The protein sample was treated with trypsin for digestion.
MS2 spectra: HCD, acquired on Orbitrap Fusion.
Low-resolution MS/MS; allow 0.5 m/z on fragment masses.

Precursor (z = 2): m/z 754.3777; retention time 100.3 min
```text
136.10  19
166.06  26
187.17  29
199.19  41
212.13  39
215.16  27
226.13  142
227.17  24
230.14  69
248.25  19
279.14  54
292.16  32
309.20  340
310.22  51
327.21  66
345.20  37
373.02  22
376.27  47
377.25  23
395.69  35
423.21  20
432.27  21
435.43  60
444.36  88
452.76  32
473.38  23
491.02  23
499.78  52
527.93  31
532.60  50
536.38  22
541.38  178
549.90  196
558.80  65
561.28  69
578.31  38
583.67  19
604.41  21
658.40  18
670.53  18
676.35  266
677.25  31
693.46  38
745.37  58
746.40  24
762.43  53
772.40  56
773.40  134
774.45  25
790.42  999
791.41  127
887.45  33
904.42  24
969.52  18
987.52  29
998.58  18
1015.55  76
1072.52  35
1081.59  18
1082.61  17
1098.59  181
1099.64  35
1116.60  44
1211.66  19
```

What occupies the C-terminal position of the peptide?
Phenylalanine [F].

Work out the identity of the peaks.
166.06: y1
279.14: y2
345.20: b1
432.27: b2
561.28: b3
604.41: y5-17
658.40: b4-18
676.35: b4
677.25: b4 isotope
762.43: a5
772.40: b5-18
773.40: b5-17
774.45: b5-17 isotope
790.42: b5
791.41: b5 isotope
887.45: b6
987.52: a7
1015.55: b7
1098.59: b8-18
1116.60: b8
1211.66: b9-18

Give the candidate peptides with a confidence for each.
[+229.1629]-DSEDNPQTLLF, 0.99

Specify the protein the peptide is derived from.
ATP-dependent RNA helicase DDX50 (DDX50, Q9BQ39), residues 315 to 325; it is shared, with other genes numbering 1.

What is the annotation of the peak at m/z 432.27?
For m/z 432.27, the assignment is b2: the first 2 residues (DS), charge 1+.